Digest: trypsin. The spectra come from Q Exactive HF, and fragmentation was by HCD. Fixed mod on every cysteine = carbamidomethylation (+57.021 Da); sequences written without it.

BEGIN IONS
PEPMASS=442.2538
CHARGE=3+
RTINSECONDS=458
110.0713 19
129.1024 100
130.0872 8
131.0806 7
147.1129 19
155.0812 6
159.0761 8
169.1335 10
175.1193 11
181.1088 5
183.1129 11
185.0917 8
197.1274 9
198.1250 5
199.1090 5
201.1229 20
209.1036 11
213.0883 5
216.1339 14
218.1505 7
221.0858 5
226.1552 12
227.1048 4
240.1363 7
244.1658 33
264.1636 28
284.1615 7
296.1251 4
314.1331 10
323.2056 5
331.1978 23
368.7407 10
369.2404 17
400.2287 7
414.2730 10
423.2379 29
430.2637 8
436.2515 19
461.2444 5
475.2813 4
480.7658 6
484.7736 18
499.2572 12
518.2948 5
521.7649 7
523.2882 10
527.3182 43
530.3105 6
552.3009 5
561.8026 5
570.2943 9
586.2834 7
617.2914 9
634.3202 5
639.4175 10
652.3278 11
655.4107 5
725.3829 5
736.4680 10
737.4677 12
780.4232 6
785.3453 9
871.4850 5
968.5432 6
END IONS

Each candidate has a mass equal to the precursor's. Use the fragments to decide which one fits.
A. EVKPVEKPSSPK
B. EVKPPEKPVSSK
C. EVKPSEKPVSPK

C = EVKPSEKPVSPK.

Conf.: 0.99
Peak assignments: 129.1024 is y1-H2O, 130.0872 is y1-NH3, 147.1129 is y1, 201.1229 is a2, 226.1552 is y2-H2O, 244.1658 is y2, 264.1636 is y5²⁺, 284.1615 is int(PVS), 296.1251 is int(PSE-H2O), 314.1331 is int(PSE), 331.1978 is y3, 430.2637 is y4, 436.2515 is y8²⁺, 484.7736 is y9²⁺, 523.2882 is b5-H2O, 527.3182 is y5, 652.3278 is b6-H2O, 655.4107 is y6, 780.4232 is b7-H2O, 871.4850 is y8, 968.5432 is y9